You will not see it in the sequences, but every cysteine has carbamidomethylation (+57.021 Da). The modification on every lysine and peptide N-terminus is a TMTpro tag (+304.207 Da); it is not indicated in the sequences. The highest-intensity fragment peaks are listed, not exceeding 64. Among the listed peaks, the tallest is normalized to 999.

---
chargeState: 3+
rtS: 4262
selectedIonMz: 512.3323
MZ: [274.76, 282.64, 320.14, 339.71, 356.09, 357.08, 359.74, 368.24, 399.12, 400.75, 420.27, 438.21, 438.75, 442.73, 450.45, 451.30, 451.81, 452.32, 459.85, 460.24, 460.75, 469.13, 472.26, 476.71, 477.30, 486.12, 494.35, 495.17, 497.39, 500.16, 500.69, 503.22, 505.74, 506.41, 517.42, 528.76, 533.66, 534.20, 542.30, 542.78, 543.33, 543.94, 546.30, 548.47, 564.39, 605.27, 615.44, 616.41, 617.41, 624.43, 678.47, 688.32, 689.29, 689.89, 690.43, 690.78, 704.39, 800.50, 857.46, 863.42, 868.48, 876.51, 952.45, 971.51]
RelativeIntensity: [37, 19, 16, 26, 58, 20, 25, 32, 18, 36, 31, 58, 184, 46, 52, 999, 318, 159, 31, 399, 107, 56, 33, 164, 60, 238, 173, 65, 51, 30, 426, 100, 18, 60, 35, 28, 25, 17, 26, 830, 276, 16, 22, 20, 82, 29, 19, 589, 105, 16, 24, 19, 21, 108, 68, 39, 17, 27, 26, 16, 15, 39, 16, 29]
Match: LVVPSGNLK
Confidence in the match: high, 99%
Mods: only the fixed ones
Molecular formula: C58[13C]14H125N13[15N]4O18
Monoisotopic mass: 1533.9740 Da
Precursor mass error: +0.7 ppm
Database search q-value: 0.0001
Species: Streptomyces formicae
Fragment matches:
- y_1, 451.30
- b_8++, 542.78
- b_3, 616.41
- y_6++, 460.24
- b_7++, 486.12
- b_3 iso1, 617.41
- y_2, 564.39
- b_5++, 400.75
- b_2, 517.42
- y_4++, 368.24
- b_7, 971.51
- b_5, 800.50
- b_6, 857.46
- y_3, 678.47

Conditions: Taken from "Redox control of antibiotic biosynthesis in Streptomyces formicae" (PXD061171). Sample: Streptomyces formicae. The sample: material: whole-cell biomass; medium: SFM agar; time: 5 days growth. Digestion was done with trypsin. How were the spectra acquired? On Orbitrap Eclipse, using CID. Fragment masses are of low resolution, good to about 0.5 m/z.